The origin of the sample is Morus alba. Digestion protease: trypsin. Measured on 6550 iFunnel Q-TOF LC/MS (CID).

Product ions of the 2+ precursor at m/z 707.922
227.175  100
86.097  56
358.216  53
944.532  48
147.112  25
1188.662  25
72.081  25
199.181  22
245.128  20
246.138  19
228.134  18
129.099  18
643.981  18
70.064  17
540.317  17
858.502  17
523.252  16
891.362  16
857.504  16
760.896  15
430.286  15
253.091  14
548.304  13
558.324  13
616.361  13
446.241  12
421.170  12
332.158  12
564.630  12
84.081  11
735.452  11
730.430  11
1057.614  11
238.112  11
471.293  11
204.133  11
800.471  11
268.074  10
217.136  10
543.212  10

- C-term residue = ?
  Lysine [K].

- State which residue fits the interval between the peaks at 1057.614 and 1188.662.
  Gap: 131.048 | Match: methionine (M) | Residue mass: 131.040

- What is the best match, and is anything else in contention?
  IIMISGAINEIIK
Conf.: 0.99

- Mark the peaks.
  84.081 is imm(K-NH3), 86.097 is imm(L/I), 129.099 is y1-H2O+, 147.112 is y1+, 199.181 is a2+, 217.136 is int(IM-CO), 227.175 is b2+, 228.134 is int(IN), 245.128 is int(IM), 358.216 is b3+, 471.293 is b4+, 540.317 is b5-H2O+, 558.324 is b5+, 616.361 is y5+, 800.471 is y7+, 857.504 is y8+, 858.502 is y8+ 13C, 944.532 is y9+, 1057.614 is y10+, 1188.662 is y11+

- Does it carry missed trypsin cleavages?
  Missed cleavages: none.

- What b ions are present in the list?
  b2, b3, b4 and b5.

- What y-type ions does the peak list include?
  y1, y5, y7, y8, y9, y10 and y11.

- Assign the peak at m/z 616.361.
  Identity of m/z 616.361: y5+ - the last 5 residues (NEIIK), charge 1+.